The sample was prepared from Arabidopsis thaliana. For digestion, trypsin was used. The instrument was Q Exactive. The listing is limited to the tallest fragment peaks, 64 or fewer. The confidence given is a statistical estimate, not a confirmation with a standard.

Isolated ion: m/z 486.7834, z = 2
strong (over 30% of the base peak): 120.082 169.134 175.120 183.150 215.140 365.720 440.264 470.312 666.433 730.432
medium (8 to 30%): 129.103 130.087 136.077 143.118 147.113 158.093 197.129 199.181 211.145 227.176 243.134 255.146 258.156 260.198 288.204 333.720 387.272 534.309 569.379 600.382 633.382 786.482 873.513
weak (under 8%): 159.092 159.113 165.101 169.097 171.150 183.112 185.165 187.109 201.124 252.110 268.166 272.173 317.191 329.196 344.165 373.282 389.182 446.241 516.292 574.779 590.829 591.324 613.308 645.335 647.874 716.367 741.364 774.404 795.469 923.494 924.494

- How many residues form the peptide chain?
  The peptide has 8 residues.

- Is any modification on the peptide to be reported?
  Yes. The peptide carries the following: oxidation on M5.

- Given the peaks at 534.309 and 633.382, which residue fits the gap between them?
  A difference of 99.073 is observed; it matches valine (V), residue mass 99.068.

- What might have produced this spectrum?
  IEPVM[+15.9949]VLR
Confidence in the match: firm

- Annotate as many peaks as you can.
    175.120 y1
  288.204 y2
  387.272 y3
  534.309 y4
  633.382 y5
  317.191 y5²⁺
  730.432 y6
  365.720 y6²⁺
  243.134 b2
  158.093 y1-NH3
  470.312 y4-CH4SO
  569.379 y5-CH4SO
  666.433 y6-CH4SO
  333.720 y6-CH4SO²⁺
  215.140 a2
  344.165 internal-PVM[+15.9949]

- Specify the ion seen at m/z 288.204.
  That peak, m/z 288.204, is y2: the last 2 residues (LR), charge 1+.

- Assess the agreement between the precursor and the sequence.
  +5.0 ppm, based on a calculated m/z of 486.7810.

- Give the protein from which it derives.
  Eukaryotic translation initiation factor 2 subunit alpha homolog (At2g40290, Q9SIZ2), residues 72 to 79; the same sequence is also encoded elsewhere (other genes: 1).

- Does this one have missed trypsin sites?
  Zero.